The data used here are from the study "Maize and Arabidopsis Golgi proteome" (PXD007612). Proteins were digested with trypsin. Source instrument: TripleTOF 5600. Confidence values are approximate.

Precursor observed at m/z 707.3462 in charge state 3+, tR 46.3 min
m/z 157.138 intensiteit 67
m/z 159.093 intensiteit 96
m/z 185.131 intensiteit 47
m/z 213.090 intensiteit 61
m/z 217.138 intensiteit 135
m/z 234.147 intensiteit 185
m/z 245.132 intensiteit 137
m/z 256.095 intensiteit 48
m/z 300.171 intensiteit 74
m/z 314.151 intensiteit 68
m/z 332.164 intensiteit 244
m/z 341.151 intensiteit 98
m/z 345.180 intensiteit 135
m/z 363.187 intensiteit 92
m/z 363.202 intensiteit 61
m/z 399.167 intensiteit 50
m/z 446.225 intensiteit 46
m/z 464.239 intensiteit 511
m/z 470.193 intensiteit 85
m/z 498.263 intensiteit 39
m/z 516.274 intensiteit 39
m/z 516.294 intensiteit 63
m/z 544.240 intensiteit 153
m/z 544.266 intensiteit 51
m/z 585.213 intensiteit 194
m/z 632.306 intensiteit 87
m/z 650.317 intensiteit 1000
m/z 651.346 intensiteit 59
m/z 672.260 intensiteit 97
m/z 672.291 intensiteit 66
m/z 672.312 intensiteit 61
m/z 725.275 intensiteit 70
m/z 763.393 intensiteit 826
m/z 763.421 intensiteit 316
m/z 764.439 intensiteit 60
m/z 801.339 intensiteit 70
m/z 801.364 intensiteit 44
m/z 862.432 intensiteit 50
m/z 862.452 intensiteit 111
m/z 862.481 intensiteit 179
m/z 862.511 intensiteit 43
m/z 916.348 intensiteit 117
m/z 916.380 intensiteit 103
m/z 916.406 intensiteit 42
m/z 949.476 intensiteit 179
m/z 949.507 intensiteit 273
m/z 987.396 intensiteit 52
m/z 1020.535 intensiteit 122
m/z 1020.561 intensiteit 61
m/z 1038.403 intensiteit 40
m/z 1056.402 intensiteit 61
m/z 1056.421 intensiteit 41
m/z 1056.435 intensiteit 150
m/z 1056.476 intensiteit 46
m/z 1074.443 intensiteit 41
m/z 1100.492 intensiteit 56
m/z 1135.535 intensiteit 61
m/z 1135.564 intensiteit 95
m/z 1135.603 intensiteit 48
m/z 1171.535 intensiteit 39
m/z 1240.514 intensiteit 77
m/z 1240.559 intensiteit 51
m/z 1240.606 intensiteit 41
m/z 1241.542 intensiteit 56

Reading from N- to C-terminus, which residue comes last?
K (lysine).

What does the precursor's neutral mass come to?
The calculation (m/z − 1.00728) × 3 returns 2119.017 Da.

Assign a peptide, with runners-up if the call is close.
LAPFSPDQEDASVLWTESK - 99%

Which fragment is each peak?
* 157.138 = a2
* 159.093 = imm. W
* 185.131 = b2
* 213.090 = int(PD)
* 217.138 = int(PF-CO)
* 234.147 = y2
* 245.132 = int(PF)
* 300.171 = int(LW)
* 314.151 = int(PFS-H2O)
* 332.164 = int(PFS)
* 341.151 = int(PDQ)
* 345.180 = y3-H2O
* 363.187 = y3
* 446.225 = y4-H2O
* 464.239 = y4
* 470.193 = int(PDQE)
* 498.263 = b5-H2O
* 516.274 = b5
* 544.240 = int(PFSPD)
* 585.213 = int(PDQED)
* 632.306 = y5-H2O
* 650.317 = y5
* 763.393 = y6
* 862.481 = y7
* 949.507 = y8
* 1020.535 = y9
* 1100.492 = b10
* 1135.564 = y10
* 1171.535 = b11
* 1240.559 = b12-H2O
* 1241.542 = b12-NH3